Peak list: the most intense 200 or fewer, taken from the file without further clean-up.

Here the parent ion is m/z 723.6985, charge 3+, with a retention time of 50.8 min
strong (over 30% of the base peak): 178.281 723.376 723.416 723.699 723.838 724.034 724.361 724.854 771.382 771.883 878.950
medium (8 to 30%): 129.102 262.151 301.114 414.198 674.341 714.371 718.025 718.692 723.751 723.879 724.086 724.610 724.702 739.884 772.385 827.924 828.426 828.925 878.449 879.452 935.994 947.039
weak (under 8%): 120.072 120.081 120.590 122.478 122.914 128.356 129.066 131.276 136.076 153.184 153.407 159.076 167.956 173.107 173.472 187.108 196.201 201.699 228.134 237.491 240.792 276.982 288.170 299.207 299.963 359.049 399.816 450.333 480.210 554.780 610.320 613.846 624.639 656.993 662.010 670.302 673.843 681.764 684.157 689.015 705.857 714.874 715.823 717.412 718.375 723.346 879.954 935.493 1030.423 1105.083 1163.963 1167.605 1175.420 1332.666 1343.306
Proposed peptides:
* DANLTIPGHLHFVPM(ox)DFTK (weak, 60%)
* other (weak, 40%)
Measured neutral mass: 2168.074 Da
Explained peaks: y13^2 = 771.382; y14^2 = 827.924; y15^2 = 878.449; b3 = 301.114; b4 = 414.198; y1-H2O = 129.102; b6-H2O = 610.320; a2 = 159.076; precursor-NH3^3 = 718.025; precursor^3 = 723.699; imm. F = 120.081; y13^2 isotope = 771.883; y13^2 2nd isotope = 772.385; y14^2 isotope = 828.426; y14^2 2nd isotope = 828.925; y15^2 isotope = 878.950; y15^2 2nd isotope = 879.452; y15^2 3rd isotope = 879.954

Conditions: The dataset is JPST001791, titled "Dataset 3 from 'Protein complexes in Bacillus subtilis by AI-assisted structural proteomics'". The analysed material came from Bacillus subtilis subsp. subtilis str. 168. Cells crosslinked in suspension with DSSO, lysed; soluble proteome fractionated by protein SEC into pools; tryptic digestion; crosslinked peptides enriched by SCX and separated by peptide SEC; Orbitrap Fusion Lumos or Q Exactive HF LC-MS/MS. Recorded for this sample: strain: 168; material: cells, soluble proteome; treatment: in-cell crosslinking with DSSO; extract: crosslinked peptides enriched by cation exchange and size exclusion chromatography. For digestion, trypsin was used. What were the spectra measured on? Orbitrap Fusion Lumos.